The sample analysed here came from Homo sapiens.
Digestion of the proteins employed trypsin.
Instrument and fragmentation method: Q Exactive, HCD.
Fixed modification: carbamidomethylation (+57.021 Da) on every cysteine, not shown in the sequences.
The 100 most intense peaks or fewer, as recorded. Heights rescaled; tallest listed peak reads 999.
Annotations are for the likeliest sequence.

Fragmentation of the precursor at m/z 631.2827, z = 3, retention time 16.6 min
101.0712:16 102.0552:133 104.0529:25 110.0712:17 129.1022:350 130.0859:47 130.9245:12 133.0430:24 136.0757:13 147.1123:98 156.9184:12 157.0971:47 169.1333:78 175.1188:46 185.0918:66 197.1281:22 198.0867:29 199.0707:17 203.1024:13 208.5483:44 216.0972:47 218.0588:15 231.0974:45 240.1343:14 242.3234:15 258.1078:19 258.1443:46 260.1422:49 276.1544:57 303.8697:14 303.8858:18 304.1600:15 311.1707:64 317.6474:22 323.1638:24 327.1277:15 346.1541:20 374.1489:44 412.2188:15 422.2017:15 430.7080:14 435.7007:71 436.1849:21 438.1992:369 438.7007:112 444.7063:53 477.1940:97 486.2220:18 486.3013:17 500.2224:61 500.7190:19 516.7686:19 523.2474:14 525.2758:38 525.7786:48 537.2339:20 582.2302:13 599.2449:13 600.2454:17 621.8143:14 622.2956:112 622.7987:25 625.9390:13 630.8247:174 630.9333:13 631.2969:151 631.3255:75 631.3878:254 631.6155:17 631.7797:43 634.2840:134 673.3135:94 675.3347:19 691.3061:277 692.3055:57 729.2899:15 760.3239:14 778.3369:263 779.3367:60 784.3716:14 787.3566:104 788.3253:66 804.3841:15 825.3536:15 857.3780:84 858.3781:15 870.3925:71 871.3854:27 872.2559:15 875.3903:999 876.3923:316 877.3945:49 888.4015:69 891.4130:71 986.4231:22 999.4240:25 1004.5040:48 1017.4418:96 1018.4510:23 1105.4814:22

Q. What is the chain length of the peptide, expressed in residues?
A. Peptide length = 17 residues.

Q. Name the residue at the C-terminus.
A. K (lysine).

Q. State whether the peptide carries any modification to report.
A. No.

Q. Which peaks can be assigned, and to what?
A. 102.0552 imm(E), 104.0529 imm(M), 129.1022 y1-H2O, 130.0859 y1-NH3, 133.0430 imm(C(cam)), 147.1123 y1, 157.0971 internal-PS-CO, 169.1333 internal-PV-CO, 185.0918 internal-PS, 197.1281 internal-PV, 198.0867 internal-NT-H2O, 203.1024 internal-TE-CO, 216.0972 internal-NT, 218.0588 internal-GC, 231.0974 internal-TE, 258.1443 y2-H2O, 260.1422 b2, 276.1544 y2, 311.1707 internal-PVN, 317.6474 y5²⁺, 346.1541 y6²⁺, 412.2188 internal-PVNT, 435.7007 b8-H2O²⁺, 436.1849 y3, 438.1992 y8²⁺, 438.7007 y8²⁺ iso1, 444.7063 b8²⁺, 477.1940 b4, 500.2224 b9-H2O²⁺, 500.7190 b9-H2O²⁺ iso1, 537.2339 y4, 600.2454 internal-PSGPTC, 634.2840 y5, 673.3135 b6, 691.3061 y6, 692.3055 y6 iso1, 760.3239 y7-H2O, 778.3369 y7, 779.3367 y7 iso1, 787.3566 b7, 857.3780 y8-H2O, 858.3781 y8-H2O iso1, 870.3925 b8-H2O, 875.3903 y8, 876.3923 y8 iso1, 877.3945 y8 iso2, 888.4015 b8, 986.4231 y9-H2O, 1017.4418 b9, 1018.4510 b9 iso1, 1105.4814 y10

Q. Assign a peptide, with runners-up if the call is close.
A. MKGCPVNTEPSGPTCEK 99%

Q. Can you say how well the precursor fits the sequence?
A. m/z calculated: 631.2831. Resulting error: -0.6 ppm.

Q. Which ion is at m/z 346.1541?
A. For m/z 346.1541, the assignment is y6²⁺: the last 6 residues (GPTCEK), charge 2+.